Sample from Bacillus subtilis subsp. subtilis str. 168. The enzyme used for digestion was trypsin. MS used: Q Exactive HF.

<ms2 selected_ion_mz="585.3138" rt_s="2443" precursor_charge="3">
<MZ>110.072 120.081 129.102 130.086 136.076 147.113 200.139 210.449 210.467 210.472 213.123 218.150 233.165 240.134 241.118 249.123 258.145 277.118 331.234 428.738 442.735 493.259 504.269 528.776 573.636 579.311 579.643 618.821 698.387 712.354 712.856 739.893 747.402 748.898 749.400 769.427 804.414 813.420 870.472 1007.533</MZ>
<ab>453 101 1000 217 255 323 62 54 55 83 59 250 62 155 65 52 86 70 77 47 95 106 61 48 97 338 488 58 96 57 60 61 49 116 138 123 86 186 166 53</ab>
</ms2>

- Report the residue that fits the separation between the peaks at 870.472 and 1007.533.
  That is a gap of 137.061, so it matches histidine (H) (residue mass 137.059).

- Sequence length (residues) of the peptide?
  It has 15 residues.

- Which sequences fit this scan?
  KEFITQHTAFGYLAK, 99%

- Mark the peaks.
  imm. H 110.072; imm. F 120.081; y(1)-H2O 129.102; y(1)-NH3 130.086; imm. Y 136.076; y(1) 147.113; y(2)-H2O 200.139; y(2) 218.150; b(2)-H2O 240.134; b(2)-NH3 241.118; internal EF-CO 249.123; b(2) 258.145; internal EF 277.118; y(3) 331.234; b(7)(2+) 442.735; b(8)(2+) 493.259; y(9)(2+) 504.269; b(9)(2+) 528.776; precursor-H2O(3+) 579.311; precursor-NH3(3+) 579.643; y(11)(2+) 618.821; y(6) 698.387; b(12)(2+) 712.354; b(12)(2+) isotope 712.856; y(13)-H2O(2+) 739.893; b(6) 747.402; y(13)(2+) 748.898; y(13)(2+) isotope 749.400; y(7) 769.427; b(14)(2+) 804.414; y(14)(2+) 813.420; y(8) 870.472; y(9) 1007.533

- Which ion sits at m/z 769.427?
  The peak at m/z 769.427 is assigned to y(7), which represents the last 7 residues (AFGYLAK), charge 1+.